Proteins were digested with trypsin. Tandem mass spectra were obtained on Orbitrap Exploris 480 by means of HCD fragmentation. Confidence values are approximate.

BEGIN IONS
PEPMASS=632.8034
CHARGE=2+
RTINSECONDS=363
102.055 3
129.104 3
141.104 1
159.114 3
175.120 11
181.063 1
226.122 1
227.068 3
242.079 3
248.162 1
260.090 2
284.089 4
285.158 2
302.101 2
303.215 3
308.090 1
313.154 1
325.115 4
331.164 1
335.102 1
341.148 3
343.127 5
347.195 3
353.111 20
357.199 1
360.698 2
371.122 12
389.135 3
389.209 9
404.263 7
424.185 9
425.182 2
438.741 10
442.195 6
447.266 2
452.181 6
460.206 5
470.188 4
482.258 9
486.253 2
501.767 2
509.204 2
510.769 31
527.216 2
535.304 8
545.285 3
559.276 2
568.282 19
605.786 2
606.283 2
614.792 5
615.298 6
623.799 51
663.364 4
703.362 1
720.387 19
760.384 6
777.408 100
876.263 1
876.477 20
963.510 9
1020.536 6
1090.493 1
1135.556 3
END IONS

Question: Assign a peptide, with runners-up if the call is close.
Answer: EN(+0.98)GSVGGQMTKR
ID confidence: secure, 99%

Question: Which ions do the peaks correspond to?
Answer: 777.408 y7, 623.799 precursor-H2O^2+, 510.769 y10^2+, 876.477 y8, 568.282 y11^2+, 720.387 y6, 371.122 b4-H2O, 175.120 y1, 438.741 y8^2+, 963.510 y9, 389.209 y7^2+, 482.258 y9^2+, 535.304 y4, 404.263 y3, 760.384 y7-NH3, 1020.536 y10, 663.364 y5, 284.089 b3-H2O, 470.188 b5-H2O, 227.068 b2-H2O, 303.215 y2, 102.055 a1, 242.079 int N(+0.98)GS-H2O, 1135.556 y11, 389.135 b4, 559.276 y11-H2O^2+, 260.090 int N(+0.98)GS, 501.767 y10-H2O^2+, 302.101 b3, 360.698 y6^2+, 527.216 b6-H2O, 1090.493 b11, 703.362 y6-NH3

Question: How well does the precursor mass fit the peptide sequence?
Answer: Error in ppm: +3.6 (calculated m/z 632.8012).

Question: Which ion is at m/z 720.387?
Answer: What appears at m/z 720.387 is y6, namely the last 6 residues (GQMTKR), charge 1+.

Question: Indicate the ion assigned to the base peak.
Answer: Ion: y7. m/z: 777.408. Corresponds to the last 7 residues (GGQMTKR), charge 1+.

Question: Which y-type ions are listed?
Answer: y1, y2, y3, y4, y5, y6, y7, y8, y9, y10 and y11.